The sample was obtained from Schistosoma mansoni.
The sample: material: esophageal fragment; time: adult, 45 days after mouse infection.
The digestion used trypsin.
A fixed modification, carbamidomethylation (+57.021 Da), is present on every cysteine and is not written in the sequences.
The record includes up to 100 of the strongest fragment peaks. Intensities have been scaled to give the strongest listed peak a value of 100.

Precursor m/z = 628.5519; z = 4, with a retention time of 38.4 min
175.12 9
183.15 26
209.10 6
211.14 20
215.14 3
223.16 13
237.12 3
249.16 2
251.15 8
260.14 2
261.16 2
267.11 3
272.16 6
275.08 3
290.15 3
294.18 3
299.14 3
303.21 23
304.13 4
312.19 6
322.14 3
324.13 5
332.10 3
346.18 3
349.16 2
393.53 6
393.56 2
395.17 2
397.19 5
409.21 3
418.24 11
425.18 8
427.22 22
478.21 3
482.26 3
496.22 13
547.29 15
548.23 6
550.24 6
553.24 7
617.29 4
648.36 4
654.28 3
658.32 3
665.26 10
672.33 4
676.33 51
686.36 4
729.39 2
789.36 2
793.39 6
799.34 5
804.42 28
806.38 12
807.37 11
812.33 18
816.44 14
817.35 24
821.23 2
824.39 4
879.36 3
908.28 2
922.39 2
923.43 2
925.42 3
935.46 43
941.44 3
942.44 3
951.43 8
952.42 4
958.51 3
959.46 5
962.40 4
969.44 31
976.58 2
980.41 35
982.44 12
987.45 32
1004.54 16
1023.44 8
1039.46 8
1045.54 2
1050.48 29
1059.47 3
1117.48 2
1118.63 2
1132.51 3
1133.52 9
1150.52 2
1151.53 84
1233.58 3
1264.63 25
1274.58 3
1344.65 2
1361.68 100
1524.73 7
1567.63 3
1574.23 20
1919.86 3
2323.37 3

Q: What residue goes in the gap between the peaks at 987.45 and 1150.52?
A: Observed 163.07, residue mass 163.06, matched to tyrosine (Y).

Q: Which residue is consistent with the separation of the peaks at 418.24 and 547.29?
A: The separation is 129.05, consistent with glutamate (E) at residue mass 129.04.

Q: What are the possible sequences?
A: GLTGEHAGTYYPLTDMKEEDRK (confident)

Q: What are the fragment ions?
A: y11+ (1361.68), y9+ (1151.53), y5+ (676.33), y7+ (935.46), b10+ (987.45), b10-H2O+ (969.44), y8+ (1050.48), y6+ (804.42), internal-PL-CO (183.15), y10+ (1264.63), y2+ (303.21), internal-PLTD (427.22), internal-PL (211.14), y4+ (547.29), b9-H2O+ (806.38), y3+ (418.24), y9-H2O+ (1133.52), internal-TGEH (425.18), y12+ (1524.73), internal-PLT (312.19), internal-HA (209.10), b3+ (272.16), a10+ (959.46), internal-GEH (324.13), internal-GTY-H2O (304.13), y11-H2O++ (672.33), internal-PLTDMK (686.36), b9+ (824.39), internal-EH (267.11), internal-LT (215.14), internal-PLT-H2O (294.18), y5-H2O+ (658.32), b11-H2O+ (1132.51), internal-GTY (322.14), b11+ (1150.52), internal-MK (260.14), y15++ (923.43), y11-NH3+ (1344.65), internal-GEHA (395.17)

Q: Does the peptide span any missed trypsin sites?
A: 2: after K17 and R21.

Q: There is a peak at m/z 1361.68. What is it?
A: For m/z 1361.68, the assignment is y11+: the last 11 residues (PLTDMKEEDRK), charge 1+.